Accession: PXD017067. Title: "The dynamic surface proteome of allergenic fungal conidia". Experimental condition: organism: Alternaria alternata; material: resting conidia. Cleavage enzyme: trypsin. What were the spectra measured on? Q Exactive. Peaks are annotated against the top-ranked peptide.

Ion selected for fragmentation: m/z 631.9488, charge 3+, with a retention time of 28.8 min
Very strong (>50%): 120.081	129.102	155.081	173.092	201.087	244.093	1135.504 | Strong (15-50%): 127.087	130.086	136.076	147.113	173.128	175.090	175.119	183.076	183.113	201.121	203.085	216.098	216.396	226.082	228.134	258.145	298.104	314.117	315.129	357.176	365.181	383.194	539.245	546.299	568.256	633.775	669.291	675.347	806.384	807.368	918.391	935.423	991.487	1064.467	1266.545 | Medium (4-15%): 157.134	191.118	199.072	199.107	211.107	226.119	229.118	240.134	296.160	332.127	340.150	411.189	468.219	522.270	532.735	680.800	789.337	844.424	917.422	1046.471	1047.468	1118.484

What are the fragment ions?
y1-H2O at 129.102 | y1-NH3 at 130.086 | y1 at 147.113 | a2 at 173.092 | int. AM-CO at 175.090 | b2-H2O at 183.076 | b2 at 201.087 | int. AM at 203.085 | int. NE-CO at 216.098 | int. NE-H2O at 226.082 | int. LN at 228.134 | int. NE at 244.093 | y2-H2O at 258.145 | b3-H2O at 296.160 | int. EAM-H2O at 314.117 | int. NEA at 315.129 | int. EAM at 332.127 | int. LNE at 357.176 | b4-NH3 at 411.189 | y7(2+) at 468.219 | y8(2+) at 532.735 | b5-H2O at 539.245 | y4 at 546.299 | y9(2+) at 568.256 | y10(2+) at 633.775 | y11(2+) at 669.291 | y5 at 675.347 | y6 at 806.384 | y7-H2O at 917.422 | y7-NH3 at 918.391 | y7 at 935.423 | y8 at 1064.467 | y9-NH3 at 1118.484 | y9 at 1135.504 | y10 at 1266.545

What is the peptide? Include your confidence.
EALNEAMAEEMERNEK [99%]

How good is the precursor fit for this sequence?
+0.1 ppm, based on a calculated m/z of 631.9488.

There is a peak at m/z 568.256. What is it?
Identity of m/z 568.256: y9(2+) - the last 9 residues (AEEMERNEK), charge 2+.

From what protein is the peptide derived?
Pyruvate dehydrogenase E1 component subunit beta (AA0117_g1569, A0A4Q4NXQ8, Alternaria alternata), residues 52 to 67 (not unique: other genes encoding it, 1).